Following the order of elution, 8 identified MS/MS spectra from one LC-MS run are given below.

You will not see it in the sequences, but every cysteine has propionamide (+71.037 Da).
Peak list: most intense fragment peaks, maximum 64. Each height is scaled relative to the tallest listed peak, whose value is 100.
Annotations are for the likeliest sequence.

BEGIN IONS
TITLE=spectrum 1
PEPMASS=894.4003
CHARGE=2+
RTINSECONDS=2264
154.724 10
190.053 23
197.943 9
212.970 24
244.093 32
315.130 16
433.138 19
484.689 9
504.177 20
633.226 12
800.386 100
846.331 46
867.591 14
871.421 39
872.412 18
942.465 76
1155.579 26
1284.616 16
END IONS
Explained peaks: [(800.39, "y7"), (871.42, "y8 +A"), (942.47, "y9 +A"), (1155.58, "y11 +NV"), (1284.62, "y12 +E"), (190.05, "b1 +[+42.0106]-M[+15.9949]"), (433.14, "b3 +QD"), (504.18, "b4 +A"), (633.23, "b5 +E"), (846.33, "b7 +NV"), (244.09, "internal QD"), (315.13, "internal QDA")]
Proposed peptide: [+42.0106]-M[+15.9949]QDAENVAAPEAAEQR
Confidence: high, 90%
Elemental formula: C71H114N22O30S; Mass error: +3.8 ppm; Explained intensity: 83%; Precursor neutral mass: 1786.786 Da

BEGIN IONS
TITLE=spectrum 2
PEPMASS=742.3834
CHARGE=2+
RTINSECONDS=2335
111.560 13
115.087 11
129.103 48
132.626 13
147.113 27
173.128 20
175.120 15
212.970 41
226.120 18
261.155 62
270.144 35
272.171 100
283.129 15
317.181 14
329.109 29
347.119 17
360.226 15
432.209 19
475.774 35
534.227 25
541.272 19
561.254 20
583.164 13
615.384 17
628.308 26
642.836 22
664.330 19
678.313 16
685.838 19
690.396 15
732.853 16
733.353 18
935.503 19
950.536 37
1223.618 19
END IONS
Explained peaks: [(147.11, "y1 +K"), (261.16, "y2 +N"), (360.23, "y3 +V"), (615.38, "y6 +AAL"), (950.54, "y9 +PTH"), (475.77, "y9++"), (685.84, "y13++"), (534.23, "b5"), (1223.62, "b12"), (129.10, "y1-H2O"), (270.14, "b3-H2O"), (173.13, "a2")]
Proposed peptide: LSSMDPTHAALVNK
Confidence: high, 90%
Elemental formula: C63H106N18O21S; Mass error: +1.5 ppm; Explained intensity: 41%; Precursor neutral mass: 1482.752 Da

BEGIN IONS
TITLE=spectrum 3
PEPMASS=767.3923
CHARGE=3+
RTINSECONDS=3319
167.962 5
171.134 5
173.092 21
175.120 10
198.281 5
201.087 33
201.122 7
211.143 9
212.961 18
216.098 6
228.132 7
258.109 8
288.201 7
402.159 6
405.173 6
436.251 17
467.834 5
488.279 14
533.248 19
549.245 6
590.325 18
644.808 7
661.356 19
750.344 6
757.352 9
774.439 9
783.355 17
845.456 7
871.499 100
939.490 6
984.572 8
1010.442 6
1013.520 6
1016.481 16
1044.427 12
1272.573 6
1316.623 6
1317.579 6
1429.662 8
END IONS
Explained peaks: [(175.12, "y1 +R"), (288.20, "y2 +I"), (590.33, "y5 +SSQ"), (661.36, "y6 +A"), (774.44, "y7 +L"), (871.50, "y8 +P"), (436.25, "y8++"), (984.57, "y9 +L"), (939.49, "y17++"), (1429.66, "b13"), (258.11, "b3-H2O"), (405.17, "b4-H2O"), (173.09, "internal EA-CO"), (201.09, "internal EA"), (211.14, "internal LP"), (216.10, "internal SQ"), (228.13, "internal NI")]
Proposed peptide: SSTFNSQEAHNILPLASSQIR
Confidence: high, 90%
Elemental formula: C98H158N30O34; Mass error: -0.3 ppm; Explained intensity: 60%; Precursor neutral mass: 2299.155 Da

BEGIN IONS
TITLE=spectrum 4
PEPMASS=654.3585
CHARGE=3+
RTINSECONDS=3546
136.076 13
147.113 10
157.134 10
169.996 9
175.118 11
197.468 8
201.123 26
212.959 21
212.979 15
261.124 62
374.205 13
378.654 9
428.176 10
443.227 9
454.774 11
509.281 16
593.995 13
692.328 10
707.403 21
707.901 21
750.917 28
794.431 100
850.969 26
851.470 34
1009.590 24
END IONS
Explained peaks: [(175.12, "y1 +R"), (454.77, "y7++"), (1009.59, "y8 +T"), (707.40, "y12++"), (750.92, "y13++ +S"), (794.43, "y14++ +S"), (850.97, "y15++ +L"), (261.12, "b2 +[+42.0106]-AF"), (374.21, "b3 +L"), (443.23, "b4-H2O"), (201.12, "internal LS"), (136.08, "Imm-Y"), (707.90, "y12++ isotope"), (851.47, "y15++ isotope")]
Proposed peptide: [+42.0106]-AFLSSGAYLTHQQKVLR
Confidence: high, 90%
Elemental formula: C89H141N25O25; Mass error: +0.3 ppm; Explained intensity: 76%; Precursor neutral mass: 1960.054 Da

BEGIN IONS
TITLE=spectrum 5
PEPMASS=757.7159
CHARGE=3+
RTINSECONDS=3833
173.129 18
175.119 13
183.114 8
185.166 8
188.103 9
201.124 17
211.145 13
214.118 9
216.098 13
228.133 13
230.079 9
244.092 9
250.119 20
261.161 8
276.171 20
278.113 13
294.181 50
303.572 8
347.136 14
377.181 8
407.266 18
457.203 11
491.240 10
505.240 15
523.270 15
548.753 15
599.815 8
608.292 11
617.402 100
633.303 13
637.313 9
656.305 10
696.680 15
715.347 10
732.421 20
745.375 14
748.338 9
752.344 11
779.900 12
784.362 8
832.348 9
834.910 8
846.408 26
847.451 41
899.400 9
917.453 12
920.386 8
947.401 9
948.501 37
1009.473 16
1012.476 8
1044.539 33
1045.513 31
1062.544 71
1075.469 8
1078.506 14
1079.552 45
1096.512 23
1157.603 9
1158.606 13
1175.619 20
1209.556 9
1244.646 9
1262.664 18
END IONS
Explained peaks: [(294.18, "y2 +FK"), (407.27, "y3 +I"), (617.40, "y5 +PL"), (732.42, "y6 +D"), (847.45, "y7 +D"), (948.50, "y8 +T"), (1062.54, "y9 +N"), (1175.62, "y10 +L"), (1262.66, "y11 +S"), (276.17, "b2 +FK"), (505.24, "b4 +ND"), (633.30, "b5 +Q"), (846.41, "b7 +VN"), (1009.47, "b8 +Y"), (1096.51, "b9 +S"), (548.75, "b9++"), (1044.54, "y9-H2O"), (1045.51, "y9-NH3"), (523.27, "y9-NH3++"), (1158.61, "y10-NH3"), (1244.65, "y11-H2O"), (715.35, "b6-NH3"), (1078.51, "b9-H2O"), (173.13, "internal SL-CO"), (183.11, "internal SL-H2O"), (188.10, "internal NT-CO"), (201.12, "internal SL"), (211.15, "internal PL"), (214.12, "internal VN"), (216.10, "internal NT"), (228.13, "internal QV"), (230.08, "internal ND"), (244.09, "internal DQ"), (250.12, "internal NY-CO"), (261.16, "internal IF"), (278.11, "internal NY"), (377.18, "internal VNY"), (457.20, "internal NDQV")]
Proposed peptide: FKNDQVNYSLNTDDPLIFK
Confidence: very high, 99%
Elemental formula: C103H155N25O33; Mass error: +1.7 ppm; Explained intensity: 73%; Precursor neutral mass: 2270.126 Da

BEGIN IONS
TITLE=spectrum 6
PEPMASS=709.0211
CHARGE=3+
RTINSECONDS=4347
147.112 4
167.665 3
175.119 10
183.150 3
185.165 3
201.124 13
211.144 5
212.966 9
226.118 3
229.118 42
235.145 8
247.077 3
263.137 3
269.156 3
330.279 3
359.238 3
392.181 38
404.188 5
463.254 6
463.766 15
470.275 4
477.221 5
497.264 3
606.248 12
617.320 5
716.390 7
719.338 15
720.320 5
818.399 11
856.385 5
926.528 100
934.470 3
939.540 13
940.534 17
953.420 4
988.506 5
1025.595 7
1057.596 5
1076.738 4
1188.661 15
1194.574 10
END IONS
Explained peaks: [(175.12, "y1 +R"), (404.19, "y3 +ND"), (606.25, "y5 +SD"), (719.34, "y6 +L"), (818.40, "y7 +V"), (988.51, "y9 +GL"), (856.39, "b11"), (1194.57, "b15")]
Proposed peptide: GAGVSGGPSADPLAGLVLSDNDR
Confidence: high, 90%
Elemental formula: C88H145N27O34; Mass error: -1.5 ppm; Explained intensity: 16%; Precursor neutral mass: 2124.041 Da
Further peaks fit a co-eluting peptide: VEYVPLVEEALR, charge 2, m/z 708.89; its peaks: b2 229.12, y3 359.24, b3 392.18, y6 716.39, y8 926.53, y9 1025.60, y10 1188.66

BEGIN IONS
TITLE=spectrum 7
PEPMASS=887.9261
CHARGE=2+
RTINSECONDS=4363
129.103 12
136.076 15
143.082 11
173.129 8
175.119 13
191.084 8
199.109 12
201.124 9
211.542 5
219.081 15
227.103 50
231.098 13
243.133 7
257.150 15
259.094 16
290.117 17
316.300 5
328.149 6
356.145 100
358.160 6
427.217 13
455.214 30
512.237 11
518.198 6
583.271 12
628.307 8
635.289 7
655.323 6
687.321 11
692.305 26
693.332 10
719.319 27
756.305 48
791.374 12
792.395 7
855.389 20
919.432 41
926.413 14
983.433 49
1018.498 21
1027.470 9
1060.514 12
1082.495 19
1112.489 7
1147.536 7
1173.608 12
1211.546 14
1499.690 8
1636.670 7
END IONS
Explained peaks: [(175.12, "y1 +R"), (756.31, "y6"), (926.41, "y8 +AV"), (983.43, "y9 +G"), (1082.50, "y10 +V"), (1211.55, "y11 +E"), (719.32, "y13++ +PE"), (693.33, "b6"), (692.31, "y6-CH4SO"), (791.37, "y7-CH4SO"), (919.43, "y9-CH4SO"), (1018.50, "y10-CH4SO"), (687.32, "y13-CH4SO++"), (356.15, "internal PEE"), (358.16, "internal EEV"), (455.21, "internal PEEV"), (512.24, "internal PEEVG"), (583.27, "internal PEEVGA")]
Proposed peptide: [-17.0265]-QLLPEEVGAVGM[+15.9949]ETM[+15.9949]R
Confidence: high, 90%
Elemental formula: C74H123N19O27S2; Mass error: +5.6 ppm; Explained intensity: 57%; Precursor neutral mass: 1773.838 Da

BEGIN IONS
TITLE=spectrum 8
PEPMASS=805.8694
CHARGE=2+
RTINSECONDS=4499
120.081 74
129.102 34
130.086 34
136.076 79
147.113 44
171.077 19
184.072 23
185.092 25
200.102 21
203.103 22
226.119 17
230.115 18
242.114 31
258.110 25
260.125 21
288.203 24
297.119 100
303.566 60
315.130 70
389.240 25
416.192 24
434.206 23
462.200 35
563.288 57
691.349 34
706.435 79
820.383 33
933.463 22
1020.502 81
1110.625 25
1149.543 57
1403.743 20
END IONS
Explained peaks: [(147.11, "y1 +K"), (389.24, "y3 +LE"), (563.29, "y4 +C"), (691.35, "y5 +Q"), (820.38, "y6 +E"), (933.46, "y7 +L"), (1020.50, "y8 +S"), (1149.54, "y9 +E"), (171.08, "b2 +[+42.0106]-AG"), (258.11, "b3 +S"), (315.13, "b4 +G"), (462.20, "b5 +F"), (129.10, "y1-H2O"), (130.09, "y1-NH3"), (297.12, "b4-H2O"), (230.12, "a3"), (434.21, "a5"), (120.08, "Imm-F")]
Proposed peptide: [+42.0106]-AGSGFESLEQCLEK
Confidence: very high, 99%
Elemental formula: C68H107N17O26S; Mass error: -3.2 ppm; Explained intensity: 63%; Precursor neutral mass: 1609.724 Da

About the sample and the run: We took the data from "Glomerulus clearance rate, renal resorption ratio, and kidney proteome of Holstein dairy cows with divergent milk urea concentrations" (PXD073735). Sample species: Bos taurus. Sample conditions: strain: German Holstein; material: kidney cortex and medulla; medium: total mixed ration, 15% crude protein. The proteins were cleaved with trypsin. MS used: Q Exactive HF.